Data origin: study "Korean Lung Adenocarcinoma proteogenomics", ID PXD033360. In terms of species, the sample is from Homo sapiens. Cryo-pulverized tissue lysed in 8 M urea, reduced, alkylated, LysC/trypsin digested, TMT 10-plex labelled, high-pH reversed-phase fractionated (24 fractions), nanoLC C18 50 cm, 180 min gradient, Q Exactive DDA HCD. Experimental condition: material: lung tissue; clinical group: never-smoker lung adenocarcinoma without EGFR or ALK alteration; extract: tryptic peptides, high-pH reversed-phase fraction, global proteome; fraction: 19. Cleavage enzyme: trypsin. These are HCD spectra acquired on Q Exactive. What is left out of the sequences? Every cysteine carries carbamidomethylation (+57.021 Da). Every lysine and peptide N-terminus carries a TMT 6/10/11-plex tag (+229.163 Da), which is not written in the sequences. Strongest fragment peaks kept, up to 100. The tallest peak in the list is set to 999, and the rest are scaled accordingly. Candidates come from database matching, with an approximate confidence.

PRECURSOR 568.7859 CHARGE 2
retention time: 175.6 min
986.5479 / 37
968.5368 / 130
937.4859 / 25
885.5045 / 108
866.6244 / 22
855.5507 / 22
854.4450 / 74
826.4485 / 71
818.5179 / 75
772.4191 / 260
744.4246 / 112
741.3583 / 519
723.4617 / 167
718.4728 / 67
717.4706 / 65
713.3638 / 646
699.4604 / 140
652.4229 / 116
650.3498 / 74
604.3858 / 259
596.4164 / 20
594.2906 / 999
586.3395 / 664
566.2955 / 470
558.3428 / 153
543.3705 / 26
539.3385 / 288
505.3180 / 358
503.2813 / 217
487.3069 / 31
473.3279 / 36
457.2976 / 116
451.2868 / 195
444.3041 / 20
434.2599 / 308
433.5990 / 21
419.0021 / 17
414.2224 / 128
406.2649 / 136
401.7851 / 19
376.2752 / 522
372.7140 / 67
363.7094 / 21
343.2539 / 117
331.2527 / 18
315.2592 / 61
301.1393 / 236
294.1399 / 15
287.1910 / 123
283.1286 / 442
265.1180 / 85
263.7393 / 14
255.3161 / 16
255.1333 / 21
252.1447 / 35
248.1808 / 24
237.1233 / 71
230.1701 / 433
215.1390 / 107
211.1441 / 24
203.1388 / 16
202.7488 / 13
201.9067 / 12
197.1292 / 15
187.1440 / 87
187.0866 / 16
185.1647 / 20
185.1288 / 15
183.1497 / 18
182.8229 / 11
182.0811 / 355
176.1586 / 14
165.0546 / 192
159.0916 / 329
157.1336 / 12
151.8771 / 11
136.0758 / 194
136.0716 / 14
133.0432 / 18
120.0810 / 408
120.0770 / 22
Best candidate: GFCFITY
How sure: 98%
Alternative assignments: -
Mods: only the fixed ones | Intensity explained: 46% | Bonds covered: 6 of 6 | Species: Homo sapiens | Neutral mass: 1135.557 Da
What each peak is: 182.0811 [y1+] | 283.1286 [y2+] | 287.1910 [b1+] | 434.2599 [b2+] | 594.2906 [b3+] | 741.3583 [b4+] | 854.4450 [b5+] | 265.1180 [y2-H2O+] | 937.4859 [b6-H2O+] | 406.2649 [a2+] | 566.2955 [a3+] | 713.3638 [a4+] | 826.4485 [a5+] | 120.0810 [imm F] | 133.0432 [imm C(cam)] | 136.0758 [imm Y] | 230.1701 [intact tag]